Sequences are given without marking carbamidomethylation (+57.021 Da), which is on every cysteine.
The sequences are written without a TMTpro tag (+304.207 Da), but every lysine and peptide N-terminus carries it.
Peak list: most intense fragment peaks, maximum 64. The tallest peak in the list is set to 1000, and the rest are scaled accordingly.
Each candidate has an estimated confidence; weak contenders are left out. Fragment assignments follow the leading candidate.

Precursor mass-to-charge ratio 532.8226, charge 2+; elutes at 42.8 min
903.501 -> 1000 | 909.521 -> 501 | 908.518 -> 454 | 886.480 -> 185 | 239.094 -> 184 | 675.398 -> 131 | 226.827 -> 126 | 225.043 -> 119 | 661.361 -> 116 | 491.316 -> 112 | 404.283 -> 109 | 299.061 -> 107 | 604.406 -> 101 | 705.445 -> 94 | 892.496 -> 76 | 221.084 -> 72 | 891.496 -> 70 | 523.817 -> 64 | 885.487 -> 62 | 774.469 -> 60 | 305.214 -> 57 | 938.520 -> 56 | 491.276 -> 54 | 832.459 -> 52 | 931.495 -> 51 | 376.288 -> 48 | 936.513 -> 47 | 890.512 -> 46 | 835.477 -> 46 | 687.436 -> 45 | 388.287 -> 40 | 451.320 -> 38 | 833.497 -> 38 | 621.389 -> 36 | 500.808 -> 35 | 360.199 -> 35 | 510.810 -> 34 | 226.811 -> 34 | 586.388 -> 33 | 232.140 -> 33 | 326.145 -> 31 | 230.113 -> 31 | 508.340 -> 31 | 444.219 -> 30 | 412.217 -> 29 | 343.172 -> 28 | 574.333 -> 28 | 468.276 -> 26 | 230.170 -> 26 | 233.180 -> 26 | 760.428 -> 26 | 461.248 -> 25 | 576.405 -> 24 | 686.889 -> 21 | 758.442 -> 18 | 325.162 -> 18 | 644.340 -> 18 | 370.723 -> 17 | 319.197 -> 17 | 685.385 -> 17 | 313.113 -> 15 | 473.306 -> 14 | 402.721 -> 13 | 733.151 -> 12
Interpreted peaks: y2 = 232.140, y3 = 360.199, y4 = 461.248, y5 = 574.333, y6 = 661.361, b1 = 404.283, b2 = 491.316, b3 = 604.406, b4 = 705.445, b5 = 833.497, b6 = 890.512, y3-17 = 343.172, y4-17 = 444.219, y6-17 = 644.340, b2-18 = 473.306, b3-18 = 586.388, b4-18 = 687.436, a1 = 376.288, a3 = 576.405, precursor-18(2+) = 523.817, cleaved tag = 305.214
Plausible peptides:
1) VSLTQGR, firm, 99%
Mods: only the fixed ones; Calculated monoisotopic mass: 1063.6310 Da; Precursor mass error: -0.4 ppm; Share of listed intensity explained: 21%; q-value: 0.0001; Species: Bdellovibrio bacteriovorus; Measured neutral mass: 1063.631 Da; Order not fixed by the main ion series: none

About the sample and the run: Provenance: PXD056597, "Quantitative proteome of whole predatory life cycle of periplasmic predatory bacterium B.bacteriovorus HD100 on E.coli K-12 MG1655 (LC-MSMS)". Source species: Bdellovibrio bacteriovorus HD100. Experimental condition: strain: HD100 and K-12 MG1655; material: cell pellet; genotype: wild type; medium: Ca/HEPES buffer. The digestion used trypsin. The spectra were recorded on Orbitrap Fusion Lumos.